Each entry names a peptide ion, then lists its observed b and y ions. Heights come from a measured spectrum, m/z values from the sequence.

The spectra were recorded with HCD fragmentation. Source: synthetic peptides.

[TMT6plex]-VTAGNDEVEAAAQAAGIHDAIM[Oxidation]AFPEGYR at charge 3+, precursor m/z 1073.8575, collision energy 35
175.1190,24 y1
329.2386,26 b1
395.2037,26 y3
430.2863,17 b2
501.3234,18 b3
524.2463,4 y4
558.3448,11 b4
621.2991,49 y5
672.3878,17 b5
711.8271,11 y12(2+)
768.3675,18 y6
787.4147,54 b6
839.4046,20 y7
916.4573,100 b7
967.9921,7 b18(2+)
986.4400,9 y8
1015.5258,47 b8
1025.5056,19 b19(2+)
1099.5240,5 y9
1117.5662,10 b21(2+)
1144.5684,35 b9
1170.5612,14 y10
1215.6055,38 b10
1285.5881,13 y11
1286.6426,43 b11
1357.6797,27 b12
1422.6471,14 y12
1556.7754,5 b14
1592.7526,5 y14
1627.8125,8 b15
1684.8340,7 b16

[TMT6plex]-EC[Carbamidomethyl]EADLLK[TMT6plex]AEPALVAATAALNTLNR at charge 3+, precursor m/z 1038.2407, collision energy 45
175.1190,21 y1
289.1619,5 y2
359.2128,25 b1
402.2459,7 y3
503.2936,7 y4
519.2435,12 b2
617.3365,6 y5
648.2861,22 b3
709.3917,27 b8(2+)
719.3232,12 b4
730.4206,4 y6
744.9103,11 b9(2+)
748.4332,2 y15(2+)
801.4577,5 y7
809.4316,22 b10(2+)
834.3501,100 b5
857.9579,7 b11(2+)
872.4948,6 y8
893.4765,18 b12(2+)
947.4341,32 b6
950.0185,12 b13(2+)
973.5425,5 y9
999.5527,3 b14(2+)
1035.0713,2 b15(2+)
1044.5796,11 y10
1060.5182,19 b7
1115.6167,15 y11
1214.6852,9 y12
1327.7692,4 y13
1417.7761,2 b8
1495.8591,17 y15
1695.9388,3 y17

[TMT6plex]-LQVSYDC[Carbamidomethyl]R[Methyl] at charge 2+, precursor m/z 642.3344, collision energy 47
189.1346,36 y1
314.1314,1 y4(2+)
343.2543,41 b1
349.1653,100 y2
464.1922,2 y3
471.3128,35 b2
570.3813,9 b3
657.4133,6 b4
714.2875,2 y5
813.3560,1 y6
935.5035,2 b6

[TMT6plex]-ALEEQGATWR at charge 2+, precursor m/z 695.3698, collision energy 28
175.1190,100 y1
301.2073,97 b1
361.1983,20 y2
414.2914,63 b2
462.2459,12 y3
533.2831,7 y4
543.3340,77 b3
590.3045,28 y5
672.3766,97 b4
718.3631,93 y6
800.4351,36 b5
847.4057,63 y7
857.4566,26 b6
928.4937,62 b7
976.4483,44 y8
1029.5414,59 b8
1089.5323,53 y9
1215.6207,20 b9

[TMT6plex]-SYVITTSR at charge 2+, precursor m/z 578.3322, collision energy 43
175.1190,52 y1
262.1510,10 y2
317.2022,31 b1
363.1987,8 y3
464.2463,10 y4
480.2656,60 b2
577.3304,11 y5
579.3340,100 b3
676.3988,9 y6
692.4180,36 b4
793.4657,10 b5
839.4622,12 y7

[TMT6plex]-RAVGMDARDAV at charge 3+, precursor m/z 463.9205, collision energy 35
118.0863,10 y1
189.1234,4 y2
193.6393,10 b1(2+)
229.1579,5 b2(2+)
278.6920,1 b3(2+)
307.2028,4 b4(2+)
372.7230,4 b5(2+)
386.2713,1 b1
430.2365,100 b6(2+)
460.2514,3 y4
465.7551,12 b7(2+)
531.2885,51 y5
601.3191,1 b9(2+)
613.3983,1 b4
646.3155,23 y6
777.3560,4 y7
834.3774,16 y8
859.4658,2 b6
933.4459,2 y9
1004.4830,2 y10

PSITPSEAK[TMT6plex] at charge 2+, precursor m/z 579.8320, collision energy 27
185.0921,17 b2
298.1761,20 b3
376.2757,9 y1
380.7238,19 y5(2+)
399.2238,39 b4
431.2476,14 y6(2+)
447.3128,11 y2
663.3875,5 y4
712.3512,2 b7
760.4402,100 y5
861.4879,21 y6
974.5720,4 y7
1061.6040,2 y8

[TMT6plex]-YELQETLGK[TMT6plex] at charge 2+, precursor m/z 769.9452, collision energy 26
376.2757,31 y1
393.2336,58 b1
433.2972,90 y2
522.2761,100 b2
546.3813,41 y3
635.3602,59 b3
647.4290,77 y4
763.4188,58 b4
776.4716,60 y5
892.4614,63 b5
904.5301,55 y6
993.5090,37 b6
1017.6142,62 y7
1106.5931,35 b7
1146.6567,48 y8
1163.6146,21 b8

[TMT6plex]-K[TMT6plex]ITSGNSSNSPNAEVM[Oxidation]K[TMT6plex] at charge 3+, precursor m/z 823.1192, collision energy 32
350.7597,1 b2(2+)
376.2757,5 y1
444.7996,1 b4(2+)
517.2811,11 y7(2+)
523.3112,6 y2
530.3318,2 b6(2+)
560.7971,2 y8(2+)
573.8478,5 b7(2+)
587.4281,1 b1
617.3638,5 b8(2+)
622.3796,5 y3
674.3853,15 b9(2+)
700.5121,1 b2
717.9013,23 b10(2+)
751.4221,4 y4
822.4592,14 y5
823.4491,100 b12(2+)
858.9677,5 b13(2+)
923.4890,6 b14(2+)
936.5022,2 y6
973.0232,2 b15(2+)
1033.5549,7 y7
1059.6562,1 b6
1120.5870,1 y8
1347.7633,2 b9
1434.7953,2 b10

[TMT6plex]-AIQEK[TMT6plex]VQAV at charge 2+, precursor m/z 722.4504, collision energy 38
118.0863,3 y1
189.1234,1 y2
301.2073,72 b1
317.1819,2 y3
414.2914,40 b2
514.8289,59 b5(2+)
542.3500,22 b3
564.3631,54 b6(2+)
628.3923,100 b7(2+)
663.9109,37 b8(2+)
671.3926,23 b4
773.5082,14 y5
902.5508,10 y6
1028.6505,3 b5
1030.6094,14 y7
1127.7189,3 b6
1143.6935,11 y8

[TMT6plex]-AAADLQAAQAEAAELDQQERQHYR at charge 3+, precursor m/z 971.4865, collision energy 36
175.1190,43 y1
301.2073,33 b1
338.1823,11 y2
372.2444,28 b2
380.2041,23 y5(2+)
443.2816,19 b3
475.2412,11 y3
508.7547,2 y7(2+)
558.3085,100 b4
572.7839,71 y8(2+)
603.2997,15 y4
630.2974,4 y9(2+)
671.3926,31 b5
686.8395,10 y10(2+)
759.4009,4 y5
786.8793,3 y12(2+)
799.4511,37 b6
822.3979,13 y13(2+)
870.4882,28 b7
922.4377,5 y15(2+)
941.5254,27 b8
1021.9856,4 y17(2+)
1057.5042,6 y18(2+)
1069.5840,15 b9
1140.6211,5 b10
1144.5607,18 y8
1269.6637,6 b11
1340.7008,6 b12
1369.6702,5 b23(2+)
1768.8915,6 b16

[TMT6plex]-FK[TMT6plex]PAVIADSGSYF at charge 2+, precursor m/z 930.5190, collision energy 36
166.0863,5 y1
329.1496,20 y2
377.2386,10 b1
557.8730,63 b6(2+)
593.3916,32 b7(2+)
650.9051,100 b8(2+)
694.4211,27 b9(2+)
722.9318,37 b10(2+)
734.4965,28 b2
766.4479,25 b11(2+)
847.9796,2 b12(2+)
902.5864,10 b4
1001.6548,17 b5
1114.7389,9 b6
1185.7760,4 b7
1300.8030,7 b8
1387.8350,1 b9
1444.8564,2 b10
1531.8884,2 b11

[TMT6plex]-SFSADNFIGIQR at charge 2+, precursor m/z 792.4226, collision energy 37
175.1190,56 y1
303.1775,11 y2
317.2022,43 b1
416.2616,4 y3
464.2707,25 b2
473.2831,21 y4
551.3027,20 b3
586.3671,11 y5
622.3398,15 b4
733.4355,10 y6
737.3668,75 b5
847.4785,100 y7
851.4097,62 b6
962.5054,11 y8
998.4781,50 b7
1033.5425,13 y9
1111.5621,17 b8
1120.5746,23 y10
1168.5836,28 b9
1267.6429,20 y11
1281.6677,7 b10
1409.7262,12 b11